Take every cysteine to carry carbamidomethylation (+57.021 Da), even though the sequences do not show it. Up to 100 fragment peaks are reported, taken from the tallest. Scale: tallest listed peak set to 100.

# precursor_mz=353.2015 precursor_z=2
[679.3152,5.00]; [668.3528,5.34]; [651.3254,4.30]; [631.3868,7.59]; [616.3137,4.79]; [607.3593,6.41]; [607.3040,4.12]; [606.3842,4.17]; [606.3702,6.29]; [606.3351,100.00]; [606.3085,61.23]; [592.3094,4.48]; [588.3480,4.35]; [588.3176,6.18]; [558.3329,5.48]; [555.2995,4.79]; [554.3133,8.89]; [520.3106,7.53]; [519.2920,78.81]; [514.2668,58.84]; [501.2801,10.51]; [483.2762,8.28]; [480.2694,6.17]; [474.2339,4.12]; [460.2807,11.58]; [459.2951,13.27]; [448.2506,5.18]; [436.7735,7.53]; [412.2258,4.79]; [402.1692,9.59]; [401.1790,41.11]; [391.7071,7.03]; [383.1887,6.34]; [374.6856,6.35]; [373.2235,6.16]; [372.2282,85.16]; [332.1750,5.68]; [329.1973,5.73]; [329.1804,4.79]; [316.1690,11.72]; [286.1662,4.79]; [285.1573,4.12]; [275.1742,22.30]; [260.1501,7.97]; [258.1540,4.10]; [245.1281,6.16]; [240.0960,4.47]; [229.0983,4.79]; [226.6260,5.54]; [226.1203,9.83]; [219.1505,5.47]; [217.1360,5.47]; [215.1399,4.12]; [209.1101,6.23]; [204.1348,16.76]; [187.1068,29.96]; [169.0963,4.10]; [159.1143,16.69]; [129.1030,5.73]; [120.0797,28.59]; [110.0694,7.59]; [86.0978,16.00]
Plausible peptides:
1. VSFPAGK | 98%
Modified residues: none
Chemical formula: C33H52N8O9
Calculated monoisotopic mass: 704.3857 Da
Mass error: +3.9 ppm
Intensity explained: 50%
Bonds covered: 5 of 6
Precursor neutral mass: 704.388 Da
Stretches of unproven order: G6-K7
Annotation: Imm-F = 120.0797, y1-H2O = 129.1030, a2 = 159.1143, b2-H2O = 169.0963, b2 = 187.1068, y2 = 204.1348, internal FP-CO = 217.1360, internal PAG = 226.1203, internal FP = 245.1281, y5++ = 260.1501, y3 = 275.1742, b3-H2O = 316.1690, y4 = 372.2282, y5 = 519.2920, y6-H2O = 588.3176, y6 = 606.3351

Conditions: Biological source: Homo sapiens. Deep one-shot shotgun proteome profiling of an adult human dermal fibroblast cell line using a two-meter monolithic silica C18 capillary column without prefractionation. Triplicate measurements were merged to build a customised protein database for a project on iPS cells. Cleavage enzyme: trypsin. Spectra were acquired on TripleTOF 5600.